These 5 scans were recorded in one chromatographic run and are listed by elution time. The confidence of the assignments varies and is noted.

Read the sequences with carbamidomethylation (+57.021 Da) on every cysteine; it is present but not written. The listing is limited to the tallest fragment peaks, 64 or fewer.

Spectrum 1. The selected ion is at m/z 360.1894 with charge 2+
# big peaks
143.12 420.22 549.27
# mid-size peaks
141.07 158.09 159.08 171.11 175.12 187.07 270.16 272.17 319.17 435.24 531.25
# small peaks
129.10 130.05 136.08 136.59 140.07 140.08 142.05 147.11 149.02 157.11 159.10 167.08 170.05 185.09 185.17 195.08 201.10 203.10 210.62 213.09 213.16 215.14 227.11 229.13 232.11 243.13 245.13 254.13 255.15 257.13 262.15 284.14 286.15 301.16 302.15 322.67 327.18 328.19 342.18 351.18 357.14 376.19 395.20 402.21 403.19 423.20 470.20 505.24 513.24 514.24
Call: GLETGSR
Conf.: very likely
Chemical formula: C28H50N10O12
Annotated peaks: y1+ at 175.12; y2+ at 262.15; y3+ at 319.17; y4+ at 420.22; y4++ at 210.62; y5+ at 549.27; b2+ at 171.11; y1-H2O+ at 157.11; y1-NH3+ at 158.09; y2-NH3+ at 245.13; y3-H2O+ at 301.16; y3-NH3+ at 302.15; y4-H2O+ at 402.21; y4-NH3+ at 403.19; y5-H2O+ at 531.25; y6-H2O++ at 322.67; a2+ at 143.12; p-H2O++ at 351.18; int(TG-H2O) at 141.07; int(TG) at 159.08

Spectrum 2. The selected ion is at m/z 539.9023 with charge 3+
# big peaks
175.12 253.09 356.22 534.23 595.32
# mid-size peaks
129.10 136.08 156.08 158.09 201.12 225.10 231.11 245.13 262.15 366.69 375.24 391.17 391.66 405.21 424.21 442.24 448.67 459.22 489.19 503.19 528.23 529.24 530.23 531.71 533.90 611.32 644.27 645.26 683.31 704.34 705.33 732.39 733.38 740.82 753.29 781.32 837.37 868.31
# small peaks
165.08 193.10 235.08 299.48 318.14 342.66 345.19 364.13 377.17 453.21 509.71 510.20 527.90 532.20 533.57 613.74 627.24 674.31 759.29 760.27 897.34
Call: unidentified

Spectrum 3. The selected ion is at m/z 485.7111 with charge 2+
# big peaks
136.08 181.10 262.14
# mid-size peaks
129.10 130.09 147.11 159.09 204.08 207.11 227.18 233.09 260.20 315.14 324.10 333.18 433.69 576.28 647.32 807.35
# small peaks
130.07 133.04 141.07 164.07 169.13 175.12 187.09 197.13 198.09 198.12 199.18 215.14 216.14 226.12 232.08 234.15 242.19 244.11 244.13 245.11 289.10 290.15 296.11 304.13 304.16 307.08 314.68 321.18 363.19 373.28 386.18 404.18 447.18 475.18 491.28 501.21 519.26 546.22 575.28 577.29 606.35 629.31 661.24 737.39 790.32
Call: YCAGWADK
Conf.: near certain
Chemical formula: C43H59N11O13S
Annotated peaks: y1+ at 147.11; y2+ at 262.14; y3+ at 333.18; y4+ at 519.26; y5+ at 576.28; y6+ at 647.32; y7+ at 807.35; y7++ at 404.18; b2+ at 324.10; y1-H2O+ at 129.10; y1-NH3+ at 130.09; y2-H2O+ at 244.13; y2-NH3+ at 245.11; y6-H2O+ at 629.31; y7-NH3+ at 790.32; a2+ at 296.11; int(CA-CO) at 204.08; int(CA) at 232.08; int(GW) at 244.11; int(CAG) at 289.10; int(AGWA) at 386.18; int(CAGW) at 475.18; imm(C(cam)) at 133.04; imm(Y) at 136.08; imm(W) at 159.09

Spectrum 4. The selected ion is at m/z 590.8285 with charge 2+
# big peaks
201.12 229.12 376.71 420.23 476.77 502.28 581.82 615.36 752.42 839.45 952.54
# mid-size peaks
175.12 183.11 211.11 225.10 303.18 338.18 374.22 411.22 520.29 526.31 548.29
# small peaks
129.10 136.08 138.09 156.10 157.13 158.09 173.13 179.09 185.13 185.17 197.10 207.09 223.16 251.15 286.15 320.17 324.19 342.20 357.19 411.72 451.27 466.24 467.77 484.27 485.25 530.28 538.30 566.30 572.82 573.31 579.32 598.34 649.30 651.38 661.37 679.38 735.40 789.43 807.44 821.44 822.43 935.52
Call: EVLSHLQAQR
Conf.: near certain
Chemical formula: C50H85N17O16
Annotated peaks: y1+ at 175.12; y2+ at 303.18; y3+ at 374.22; y4+ at 502.28; y5+ at 615.36; y6+ at 752.42; y6++ at 376.71; y7+ at 839.45; y7++ at 420.23; y8+ at 952.54; y8++ at 476.77; y9++ at 526.31; b2+ at 229.12; b3+ at 342.20; b5+ at 566.30; b6+ at 679.38; b7+ at 807.44; y1-NH3+ at 158.09; y2-NH3+ at 286.15; y3-NH3+ at 357.19; y4-H2O+ at 484.27; y4-NH3+ at 485.25; y5-NH3+ at 598.34; y6-NH3+ at 735.40; y7-H2O+ at 821.44; y7-NH3+ at 822.43; y7-NH3++ at 411.72; y8-H2O++ at 467.77; b2-H2O+ at 211.11; b3-H2O+ at 324.19; b4-H2O+ at 411.22; b5-H2O+ at 548.29; b6-H2O+ at 661.37; b7-H2O+ at 789.43; a2+ at 201.12; a5+ at 538.30; a6+ at 651.38; p-H2O++ at 581.82; int(SH-CO) at 197.10; int(SH-H2O) at 207.09; int(HL-CO) at 223.16; int(SH) at 225.10; int(HL) at 251.15; int(LSH-H2O) at 320.17; int(LSH) at 338.18; int(LSHL) at 451.27; int(SHLQ) at 466.24

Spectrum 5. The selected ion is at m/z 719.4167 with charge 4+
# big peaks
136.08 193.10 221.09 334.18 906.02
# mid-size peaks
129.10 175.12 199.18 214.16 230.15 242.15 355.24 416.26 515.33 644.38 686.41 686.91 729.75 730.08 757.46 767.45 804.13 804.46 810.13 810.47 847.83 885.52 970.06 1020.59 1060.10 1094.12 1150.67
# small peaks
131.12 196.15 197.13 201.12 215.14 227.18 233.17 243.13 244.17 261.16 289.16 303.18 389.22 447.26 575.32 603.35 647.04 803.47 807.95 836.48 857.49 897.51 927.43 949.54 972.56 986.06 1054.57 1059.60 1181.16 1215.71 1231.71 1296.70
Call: GYLLQIFTKPVQDRPTLFLEVIQR
Conf.: near certain
Chemical formula: C135H216N34O35
Annotated peaks: y1+ at 175.12; y2+ at 303.18; y3+ at 416.26; y4+ at 515.33; y5+ at 644.38; y6+ at 757.46; y10+ at 1215.71; y11++ at 686.41; y13++ at 807.95; y14++ at 857.49; y15++ at 906.02; y16++ at 970.06; y16+++ at 647.04; y17++ at 1020.59; y18++ at 1094.12; y18+++ at 729.75; y19++ at 1150.67; y19+++ at 767.45; y20+++ at 810.13; y21+++ at 847.83; y22+++ at 885.52; b2+ at 221.09; b3+ at 334.18; b4+ at 447.26; b5+ at 575.32; b17++ at 986.06; b18++ at 1059.60; y15-NH3++ at 897.51; a2+ at 193.10; int(PV) at 197.13; int(LL-CO) at 199.18; int(LQ-CO) at 214.16; int(TL) at 215.14; int(LL) at 227.18; int(TK) at 230.15; int(IF-CO) at 233.17; int(LQ) at 242.15; int(LE) at 243.13; int(IF) at 261.16; int(LLQ) at 355.24; int(QIF) at 389.22; imm(Y) at 136.08; y11++ isotope at 686.91; y18+++ isotope at 730.08; y20+++ isotope at 810.47; b18++ isotope at 1060.10

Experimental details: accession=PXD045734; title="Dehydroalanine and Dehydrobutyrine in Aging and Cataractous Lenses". Organism(s): Homo sapiens. The sample: material: lens fiber cells; extract: urea-insoluble fraction; lens region: inner nucleus. Proteins were cut into peptides with trypsin. Fragment spectra were generated by HCD and measured on Q Exactive.